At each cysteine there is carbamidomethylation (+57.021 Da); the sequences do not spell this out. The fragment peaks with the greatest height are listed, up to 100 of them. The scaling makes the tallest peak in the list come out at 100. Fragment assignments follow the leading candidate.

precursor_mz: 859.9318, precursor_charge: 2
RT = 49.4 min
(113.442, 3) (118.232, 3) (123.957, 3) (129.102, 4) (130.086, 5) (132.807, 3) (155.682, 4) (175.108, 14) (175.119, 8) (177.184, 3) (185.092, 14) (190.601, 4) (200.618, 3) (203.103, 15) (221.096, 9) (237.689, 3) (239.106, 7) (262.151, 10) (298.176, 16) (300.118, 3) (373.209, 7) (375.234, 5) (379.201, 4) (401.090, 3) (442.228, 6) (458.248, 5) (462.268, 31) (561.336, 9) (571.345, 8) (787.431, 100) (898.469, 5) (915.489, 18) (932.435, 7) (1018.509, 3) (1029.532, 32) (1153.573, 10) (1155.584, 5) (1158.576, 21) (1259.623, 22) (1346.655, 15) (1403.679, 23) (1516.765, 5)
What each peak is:
y1 +R: 175.119
y2 +S: 262.151
y3 +I: 375.234
y4 +S: 462.268
y5 +V: 561.336
y7 +PE: 787.431
y8 +Q: 915.489
y8^2: 458.248
y9 +N: 1029.532
y10 +E: 1158.576
y11 +T: 1259.623
y12 +S: 1346.655
y13 +G: 1403.679
y14 +L: 1516.765
b2 +TT: 203.103
b4 +LG: 373.209
b9: 932.435
y8-NH3: 898.469
b2-H2O: 185.092
b3-H2O: 298.176
b5-H2O: 442.228
a2: 175.108
Possible identities:
#1 TTLGSTENQPEVSISR | 0.99
Modifications: none
Formula: C70H119N21O29
Theoretical neutral mass: 1717.8483 Da
Bonds covered: 13 of 15
Precursor neutral mass: 1717.849 Da

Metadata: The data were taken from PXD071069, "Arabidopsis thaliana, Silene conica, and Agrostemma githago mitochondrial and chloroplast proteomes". The proteins underwent trypsin digestion. The instrument in this experiment was Q Exactive HF; ions were fragmented by HCD.